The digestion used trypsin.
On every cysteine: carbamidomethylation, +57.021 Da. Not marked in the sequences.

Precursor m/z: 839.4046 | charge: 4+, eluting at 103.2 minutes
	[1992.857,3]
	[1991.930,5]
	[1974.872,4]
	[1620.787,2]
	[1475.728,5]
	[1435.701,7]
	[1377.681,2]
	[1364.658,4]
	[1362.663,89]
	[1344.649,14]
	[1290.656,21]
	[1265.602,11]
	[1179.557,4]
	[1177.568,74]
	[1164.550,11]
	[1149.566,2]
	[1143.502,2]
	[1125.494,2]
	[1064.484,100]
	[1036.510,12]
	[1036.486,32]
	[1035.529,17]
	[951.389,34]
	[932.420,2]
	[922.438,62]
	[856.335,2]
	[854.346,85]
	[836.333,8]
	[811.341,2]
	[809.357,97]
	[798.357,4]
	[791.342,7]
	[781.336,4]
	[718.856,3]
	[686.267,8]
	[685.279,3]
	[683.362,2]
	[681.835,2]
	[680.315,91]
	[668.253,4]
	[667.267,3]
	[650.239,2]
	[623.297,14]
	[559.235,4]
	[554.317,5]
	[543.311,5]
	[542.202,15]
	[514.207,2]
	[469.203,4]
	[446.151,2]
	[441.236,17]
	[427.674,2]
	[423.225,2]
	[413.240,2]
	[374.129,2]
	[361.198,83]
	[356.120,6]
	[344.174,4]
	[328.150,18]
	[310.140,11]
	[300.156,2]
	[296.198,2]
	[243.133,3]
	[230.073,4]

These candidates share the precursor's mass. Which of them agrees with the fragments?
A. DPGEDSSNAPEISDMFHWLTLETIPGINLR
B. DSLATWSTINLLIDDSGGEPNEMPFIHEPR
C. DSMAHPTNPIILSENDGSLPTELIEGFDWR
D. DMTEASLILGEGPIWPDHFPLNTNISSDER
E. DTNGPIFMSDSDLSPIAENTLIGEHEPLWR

The answer is C. b and y ions matched in the spectrum: 1 for A, 0 for B, 20 for C, 1 for D and 2 for E.

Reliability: almost certain
Fragment assignments: b10 = 1064.484, y6 = 809.357, y5 = 680.315, y11 = 1362.663, b8 = 854.346, y2 = 361.198, b11 = 1177.568, y7 = 922.438, b9 = 951.389, b20-H2O^2 = 1036.486, b12 = 1290.656, PTE internal = 328.150, LPTE internal = 441.236, y8 = 1035.529, b5 = 542.202, y11-H2O = 1344.649, y4 = 623.297, PTE-H2O internal = 310.140, y10 = 1265.602, y9 = 1164.550, b8-H2O = 836.333, y6-H2O = 791.342, PTELI internal = 554.317, y12 = 1475.728, y2-NH3 = 344.174, EL internal = 243.133, NDGS internal = 374.129, b13 = 1377.681, a11 = 1149.566, PTELIE internal = 683.362, SEND internal = 446.151, IEG internal = 300.156, y11^2 = 681.835, a5 = 514.207, b8^2 = 427.674, LIEG internal = 413.240, b15 = 1620.787